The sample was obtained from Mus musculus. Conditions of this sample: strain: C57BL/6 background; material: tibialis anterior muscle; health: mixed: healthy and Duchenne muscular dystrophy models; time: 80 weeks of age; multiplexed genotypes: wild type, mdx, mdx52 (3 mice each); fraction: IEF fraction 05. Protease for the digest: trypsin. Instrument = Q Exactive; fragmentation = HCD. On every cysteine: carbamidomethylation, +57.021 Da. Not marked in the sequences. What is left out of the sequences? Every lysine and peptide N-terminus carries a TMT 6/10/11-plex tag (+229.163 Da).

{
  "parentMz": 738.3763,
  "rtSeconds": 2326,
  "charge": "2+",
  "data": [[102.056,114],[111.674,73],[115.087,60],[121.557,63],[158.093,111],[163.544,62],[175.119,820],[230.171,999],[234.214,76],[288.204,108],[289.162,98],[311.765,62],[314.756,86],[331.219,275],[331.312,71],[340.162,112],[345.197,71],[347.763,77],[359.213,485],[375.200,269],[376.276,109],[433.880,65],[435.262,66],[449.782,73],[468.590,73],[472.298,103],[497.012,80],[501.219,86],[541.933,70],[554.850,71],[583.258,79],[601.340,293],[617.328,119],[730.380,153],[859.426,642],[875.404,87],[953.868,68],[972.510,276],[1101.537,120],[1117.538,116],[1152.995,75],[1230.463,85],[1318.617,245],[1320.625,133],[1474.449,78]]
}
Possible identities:
1. ELEEELEAER [low]
2. ELEEEIEAER [low]
These differ only by I and L, which have the same mass.
Precursor neutral mass: 1474.738 Da
Peak identities under the best match: 175.12 [y(1)], 375.20 [y(3)], 617.33 [y(5)], 875.40 [y(7)], 1117.54 [y(9)], 359.21 [b(1)], 472.30 [b(2)], 601.34 [b(3)], 730.38 [b(4)], 859.43 [b(5)], 972.51 [b(6)], 158.09 [y(1)-NH3], 331.22 [a(1)], 501.22 [int. LEEE], 102.06 [immonium E], 230.17 [whole tag]